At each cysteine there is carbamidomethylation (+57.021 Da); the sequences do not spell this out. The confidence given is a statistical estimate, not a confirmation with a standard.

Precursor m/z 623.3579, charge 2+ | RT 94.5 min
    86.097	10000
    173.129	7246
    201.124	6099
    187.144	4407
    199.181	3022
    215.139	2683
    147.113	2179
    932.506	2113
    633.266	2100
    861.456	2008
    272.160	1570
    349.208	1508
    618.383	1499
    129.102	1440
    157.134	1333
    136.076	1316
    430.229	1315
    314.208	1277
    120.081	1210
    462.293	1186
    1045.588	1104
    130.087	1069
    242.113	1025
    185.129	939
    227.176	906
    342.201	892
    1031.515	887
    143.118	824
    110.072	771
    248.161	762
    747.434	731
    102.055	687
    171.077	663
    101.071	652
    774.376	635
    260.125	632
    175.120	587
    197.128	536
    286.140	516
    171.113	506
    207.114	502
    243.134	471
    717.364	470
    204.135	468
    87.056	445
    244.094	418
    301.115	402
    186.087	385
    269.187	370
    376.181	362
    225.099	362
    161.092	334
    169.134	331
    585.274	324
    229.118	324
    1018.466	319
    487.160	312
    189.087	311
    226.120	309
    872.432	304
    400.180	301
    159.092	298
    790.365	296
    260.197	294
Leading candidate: SLLANEGVLTTK (almost certain)
Modifications: none | Molecular formula: C54H96N14O19 | Calculated monoisotopic mass: 1244.6976 Da | Backbone bonds with an ion: 7 of 11 | Taxon: Caenorhabditis elegans | Neutral mass: 1244.701 Da
Peak identities: immonium L/I = 86.097, immonium N = 87.056, immonium E = 102.055, y(1)-H2O = 129.102, y(1)-NH3 = 130.087, y(1) = 147.113, int LA-CO = 157.134, a(2) = 173.129, int LA = 185.129, int AN = 186.087, int LT-CO = 187.144, int LT-H2O = 197.128, int LL-CO = 199.181, b(2) = 201.124, int LT = 215.139, int LL = 227.176, int NE = 244.094, y(2) = 248.161, int EGV = 286.140, int NEG = 301.115, b(3) = 314.208, y(3) = 349.208, int NEGV = 400.180, y(4) = 462.293, y(6) = 618.383, y(9) = 932.506, y(10) = 1045.588

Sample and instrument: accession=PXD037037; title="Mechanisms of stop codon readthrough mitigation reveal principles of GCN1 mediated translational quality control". Organisms in this study: Caenorhabditis elegans and Homo sapiens. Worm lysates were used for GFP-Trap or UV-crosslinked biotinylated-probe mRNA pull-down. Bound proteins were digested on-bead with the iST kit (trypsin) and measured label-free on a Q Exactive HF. enzyme=trypsin. The peptide ions were fragmented by HCD; the mass spectrometer was Q Exactive HF.